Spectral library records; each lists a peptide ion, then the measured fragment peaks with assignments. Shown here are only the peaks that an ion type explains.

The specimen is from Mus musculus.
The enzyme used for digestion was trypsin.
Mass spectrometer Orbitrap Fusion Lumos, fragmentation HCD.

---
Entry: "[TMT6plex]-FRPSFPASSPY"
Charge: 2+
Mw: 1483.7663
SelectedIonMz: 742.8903
m_z: [120.0807, 157.0970, 169.0970, 182.0810, 185.0918, 230.1700, 256.1292, 279.1339, 366.1660, 377.2387, 432.7500, 481.2767, 516.3130, 516.7952, 533.3398, 551.3060, 560.3112, 594.8220, 603.8273, 700.3981, 717.4246, 733.8859, 836.4977, 847.4661, 864.4924, 961.5456, 1004.5875, 1015.5552, 1032.5826, 1091.6194, 1101.6036, 1102.5875, 1119.6144, 1178.6508, 1188.6350, 1189.6205, 1206.6455]
i: [4, 8, 3, 4, 6, 9, 3, 92, 6, 5, 5, 15, 11, 18, 11, 10, 17, 14, 11, 13, 3, 3, 23, 29, 12, 3, 25, 7, 11, 32, 8, 5, 12, 100, 15, 3, 17]
label: ["immonium F", "internal-PS-CO", "internal-PA", "y1", "internal-PS", "tag ion", "internal-PAS", "y2", "y3", "b1", "b5++", "b6++", "b2-NH3", "b7++", "b2", "b8-H2O++", "b8++", "b9-H2O++", "b9++", "b4-NH3", "b4", "parent-H2O++", "a5", "b5-NH3", "b5", "b6", "a7", "b7-NH3", "b7", "a8", "b8-H2O", "b8-NH3", "b8", "a9", "b9-H2O", "b9-NH3", "b9"]
Estimated probability: 99%

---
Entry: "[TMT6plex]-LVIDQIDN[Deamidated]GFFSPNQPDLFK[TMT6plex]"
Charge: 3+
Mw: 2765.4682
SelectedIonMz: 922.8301
m_z: [120.0806, 167.0812, 184.1077, 185.0918, 212.1028, 213.0867, 229.1179, 230.1699, 235.1073, 243.1084, 244.0926, 315.2591, 326.1709, 340.1614, 343.2542, 376.2756, 414.3279, 427.1935, 442.3227, 479.7820, 523.3441, 527.4127, 555.4069, 636.4280, 670.4335, 751.4550, 770.4946, 798.4922, 848.5078, 883.5818, 911.5760, 959.5422, 976.5659, 1026.6030, 1090.6102, 1141.6302, 1170.6486, 1187.6619, 1198.6508, 1274.6943, 1317.7268, 1345.7184, 1346.7223, 1464.7953, 1492.7897, 1493.7896, 1561.8126, 1579.8229]
i: [35, 3, 3, 5, 20, 7, 2, 27, 4, 5, 4, 6, 3, 20, 22, 39, 4, 3, 32, 6, 38, 2, 23, 33, 55, 15, 8, 64, 100, 6, 21, 10, 5, 44, 6, 16, 9, 20, 30, 8, 6, 12, 14, 4, 3, 5, 3, 3]
label: ["immonium F", "internal-SP-H2O", "internal-PN-CO", "internal-SP", "internal-PN", "internal-PD", "internal-ID", "tag ion", "internal-FS", "internal-NQ", "internal-DQ", "a1", "internal-PDL", "internal-PNQ", "b1", "y1", "a2", "internal-SPNQ", "b2", "y6-H2O++", "y2", "a3", "b3", "y3", "b4", "y4", "a5", "b5", "y5", "a6", "b6", "y6-NH3", "y6", "b7", "y7", "b8", "a9", "y8", "b9", "y9", "a10", "b10", "b10 isotope", "a11", "b11", "b11 isotope", "b12-H2O", "b12"]
Estimated probability: 99%

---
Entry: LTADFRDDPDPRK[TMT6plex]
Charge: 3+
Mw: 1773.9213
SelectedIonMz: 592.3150
m_z: [230.1702, 254.1612, 258.1789, 266.6920, 306.7054, 315.2187, 376.2760, 419.2039, 421.2587, 515.3507, 534.2311, 612.4033, 704.3729, 819.4001, 916.4163, 917.4005, 934.4266, 1146.5061]
i: [9, 6, 1, 1, 7, 100, 10, 1, 2, 3, 9, 1, 1, 3, 1, 1, 26, 25]
label: ["tag ion", "internal-PR", "a3", "y2++", "y3-NH3++", "y3++", "y1", "internal-DFR", "y5++", "y2-NH3", "internal-DFRD", "y3-NH3", "b6", "b7", "b8-H2O", "b8-NH3", "b8", "b10"]
Estimated probability: 99%

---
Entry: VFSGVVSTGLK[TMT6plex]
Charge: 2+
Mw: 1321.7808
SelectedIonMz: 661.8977
m_z: [120.0808, 145.0607, 157.0972, 171.1492, 187.1077, 199.1442, 207.1129, 217.0973, 219.1492, 226.1187, 230.1702, 235.1077, 244.1292, 247.1441, 256.1658, 274.1188, 292.1294, 316.1657, 334.1764, 343.1979, 363.2031, 373.1874, 376.2760, 391.1979, 462.2715, 472.2557, 489.3602, 490.2664, 546.3817, 629.4187, 647.4293, 716.4508, 734.4612, 815.5191, 833.5293, 932.5976, 989.6190, 1058.6410, 1076.6510]
i: [19, 1, 1, 2, 1, 2, 1, 2, 25, 2, 15, 5, 21, 14, 2, 10, 6, 2, 3, 12, 14, 11, 36, 13, 9, 4, 14, 7, 46, 3, 39, 6, 100, 5, 69, 6, 9, 1, 16]
label: ["immonium F", "internal-SG", "internal-GV", "internal-VV-CO", "internal-VS", "internal-VV", "internal-FS-CO", "internal-FS-H2O", "a2", "internal-SGV-H2O", "tag ion", "internal-FS", "internal-SGV", "b2", "internal-GVV", "internal-FSG-H2O", "internal-FSG", "b3-H2O", "b3", "internal-SGVV", "a4", "b4-H2O", "y1", "b4", "a5", "b5-H2O", "y2", "b5", "y3", "y4-H2O", "y4", "y5-H2O", "y5", "y6-H2O", "y6", "y7", "y8", "y9-H2O", "y9"]
Estimated probability: 99%

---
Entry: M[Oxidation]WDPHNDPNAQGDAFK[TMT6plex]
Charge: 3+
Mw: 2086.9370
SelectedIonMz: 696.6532
m_z: [120.0807, 159.0916, 207.1240, 212.1029, 230.1700, 235.1187, 252.1091, 270.1237, 283.1401, 306.1270, 327.1298, 334.1219, 349.1620, 367.1361, 376.2757, 385.1505, 438.7426, 449.1488, 456.6689, 464.1887, 523.3440, 562.2170, 594.3810, 675.2841, 683.2596, 709.4079, 748.4189, 766.4290, 848.3315, 877.4609, 894.4871, 895.3042, 912.3292, 965.5240, 1059.4254, 1123.4237, 1130.4633, 1176.6198, 1194.4590]
i: [8, 6, 6, 12, 28, 25, 4, 9, 9, 22, 4, 17, 9, 17, 72, 14, 7, 16, 10, 60, 79, 7, 75, 21, 5, 33, 7, 100, 12, 19, 15, 4, 24, 9, 4, 9, 5, 6, 5]
label: ["immonium F", "immonium W", "internal-PH-CO", "internal-PN", "tag ion", "internal-PH", "internal-HN", "b2-CH4SO", "internal-PNA", "a2", "internal-NDP", "b2", "internal-PHN", "internal-HND", "y1", "b3-CH4SO", "y6-H2O++", "b3", "b7++", "internal-DPHN", "y2", "b9++", "y3", "internal-PHNDPN", "b5", "y4", "y5-H2O", "y5", "b15-NH3++", "y6-NH3", "y6", "b7-NH3", "b7", "y7", "b9-CH4SO", "b9", "b10-CH4SO", "y9", "b10"]
Estimated probability: 95%

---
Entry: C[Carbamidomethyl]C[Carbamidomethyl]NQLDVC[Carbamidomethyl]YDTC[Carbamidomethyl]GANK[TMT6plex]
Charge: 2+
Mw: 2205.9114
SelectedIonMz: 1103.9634
m_z: [133.0429, 230.1700, 243.1086, 275.0811, 293.0737, 321.0686, 357.1764, 376.2758, 403.1393, 417.1011, 418.0851, 435.1115, 439.1285, 471.2216, 473.2918, 490.3189, 545.1619, 546.1436, 561.3560, 563.1702, 618.3773, 659.2284, 676.2543, 761.3827, 774.2524, 778.4078, 791.2791, 862.4296, 879.4554, 976.4702, 994.4827, 1157.5457, 1299.5659, 1300.5494, 1317.5765, 1416.6456, 1513.6616, 1514.6426, 1531.6725, 1644.7566]
i: [22, 74, 21, 10, 8, 69, 7, 50, 16, 8, 10, 48, 9, 6, 11, 70, 6, 24, 24, 41, 58, 15, 8, 6, 8, 46, 6, 6, 86, 9, 65, 62, 15, 16, 100, 46, 6, 6, 51, 21]
label: ["a1", "tag ion", "internal-NQ", "internal-C[Carbamidomethyl]N", "a2", "b2", "internal-QLD", "y1", "internal-C[Carbamidomethyl]NQ", "b3-H2O", "b3-NH3", "b3", "internal-C[Carbamidomethyl]YD", "internal-NQLD", "y2-NH3", "y2", "b4-H2O", "b4-NH3", "y3", "b4", "y4", "b5-NH3", "b5", "y5-NH3", "b6-NH3", "y5", "b6", "y6-NH3", "y6", "y7-H2O", "y7", "y8", "y9-H2O", "y9-NH3", "y9", "y10", "y11-H2O", "y11-NH3", "y11", "y12"]
Estimated probability: 99%